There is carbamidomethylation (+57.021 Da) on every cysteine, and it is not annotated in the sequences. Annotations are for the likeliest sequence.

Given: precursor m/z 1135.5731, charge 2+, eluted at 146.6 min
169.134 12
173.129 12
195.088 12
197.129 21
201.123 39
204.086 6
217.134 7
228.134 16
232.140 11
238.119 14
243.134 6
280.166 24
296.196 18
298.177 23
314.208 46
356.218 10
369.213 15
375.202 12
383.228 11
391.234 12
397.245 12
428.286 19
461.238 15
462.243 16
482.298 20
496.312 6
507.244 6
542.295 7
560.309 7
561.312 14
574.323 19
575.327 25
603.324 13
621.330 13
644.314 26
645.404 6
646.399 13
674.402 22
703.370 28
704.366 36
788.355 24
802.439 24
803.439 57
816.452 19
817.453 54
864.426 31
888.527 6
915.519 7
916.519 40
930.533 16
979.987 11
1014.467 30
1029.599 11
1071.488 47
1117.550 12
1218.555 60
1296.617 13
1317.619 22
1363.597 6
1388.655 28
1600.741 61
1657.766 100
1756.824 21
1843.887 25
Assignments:
- 232.14: y2
- 644.31: y5
- 788.36: y7
- 1014.47: y9
- 1071.49: y10
- 1218.56: y11
- 1317.62: y12
- 1388.66: y13
- 1600.74: y15
- 1657.77: y16
- 1756.82: y17
- 1843.89: y18
- 201.12: b2
- 314.21: b3
- 296.20: b3-H2O
- 496.31: b5-H2O
- 173.13: a2
- 375.20: internal AVFG
Assignment: TVLLSVGPDAVFGPEGSPWEGR [0.99]
Modifications: none
Chemical formula: C103H156N26O32
Precursor error: -2.8 ppm
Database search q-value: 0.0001
Observed mass: 2269.132 Da
Stretches of unproven order: T1-V2, P8-D9, P14-E15, G16-S17, P18-E20, G21-R22

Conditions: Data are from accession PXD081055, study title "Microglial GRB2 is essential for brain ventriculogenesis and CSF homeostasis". Source organism: Mus musculus. The study asks how loss of the adaptor protein GRB2 in microglia affects brain development and cerebrospinal fluid homeostasis. Whole brains from control (Grb2 fl/fl) mice and hydrocephalic mice with microglia-specific Grb2 deletion (Cx3cr1-Cre Grb2 fl/fl) were compared by label-free proteomics. The sample: material: whole brain; genotype: microglia-specific Grb2 knockout (Cx3cr1-Cre Grb2 fl/fl); health: hydrocephalus. Protease: trypsin. The mass spectrometer used was Q Exactive Plus, with HCD as the fragmentation method.